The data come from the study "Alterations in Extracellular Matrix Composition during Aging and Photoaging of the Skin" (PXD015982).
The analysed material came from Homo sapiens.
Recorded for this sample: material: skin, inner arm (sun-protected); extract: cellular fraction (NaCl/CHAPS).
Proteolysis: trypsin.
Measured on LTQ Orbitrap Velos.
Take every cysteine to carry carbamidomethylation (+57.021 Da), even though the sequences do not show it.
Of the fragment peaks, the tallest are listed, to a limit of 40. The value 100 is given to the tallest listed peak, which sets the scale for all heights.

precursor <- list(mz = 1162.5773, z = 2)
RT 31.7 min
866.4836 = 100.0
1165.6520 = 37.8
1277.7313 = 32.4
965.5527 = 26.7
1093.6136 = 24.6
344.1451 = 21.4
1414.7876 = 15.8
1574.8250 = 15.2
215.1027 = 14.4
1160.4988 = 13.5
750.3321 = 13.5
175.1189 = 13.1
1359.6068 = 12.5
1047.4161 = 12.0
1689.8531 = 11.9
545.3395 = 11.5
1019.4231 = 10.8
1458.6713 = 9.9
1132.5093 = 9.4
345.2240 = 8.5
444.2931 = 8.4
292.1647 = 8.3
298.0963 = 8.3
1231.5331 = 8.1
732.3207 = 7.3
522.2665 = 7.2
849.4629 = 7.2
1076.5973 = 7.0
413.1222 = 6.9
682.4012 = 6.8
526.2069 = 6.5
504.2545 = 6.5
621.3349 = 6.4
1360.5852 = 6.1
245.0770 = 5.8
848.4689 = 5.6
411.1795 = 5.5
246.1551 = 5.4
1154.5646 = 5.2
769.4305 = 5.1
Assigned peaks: 175.1189 is y1+, 246.1551 is y2+, 345.2240 is y3+, 444.2931 is y4+, 545.3395 is y5+, 682.4012 is y6+, 769.4305 is y7+, 866.4836 is y8+, 965.5527 is y9+, 1093.6136 is y10+, 1277.7313 is y12+, 1414.7876 is y13+, 1574.8250 is y14+, 1689.8531 is y15+, 215.1027 is b2+, 344.1451 is b3+, 750.3321 is b6+, 1047.4161 is b8+, 1160.4988 is b9+, 1231.5331 is b10+, 1359.6068 is b11+, 1458.6713 is b12+, 848.4689 is y8-H2O+, 849.4629 is y8-NH3+, 1076.5973 is y10-NH3+, 732.3207 is b6-H2O+, 1019.4231 is a8+, 1132.5093 is a9+, 245.0770 is DE internal, 292.1647 is YK internal, 298.0963 is CH internal, 411.1795 is CHL internal, 413.1222 is DCH internal, 522.2665 is PSHTV internal, 526.2069 is DCHL internal, 621.3349 is PSHTVV internal
Putative IDs: {"VDEYKDCHLAQVPSHTVVAR": 0.99}
Modified residues: only the fixed ones
Chemical formula: C100H158N30O32S
Monoisotopic mass: 2323.1379 Da
Intensity explained: 90%
Cleavages seen: 17 of 19
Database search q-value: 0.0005
Species: Homo sapiens
Observed mass: 2323.140 Da
Termini: one end was not made by the enzyme
Order not shown by the fragments: V1-D2, Y4-K5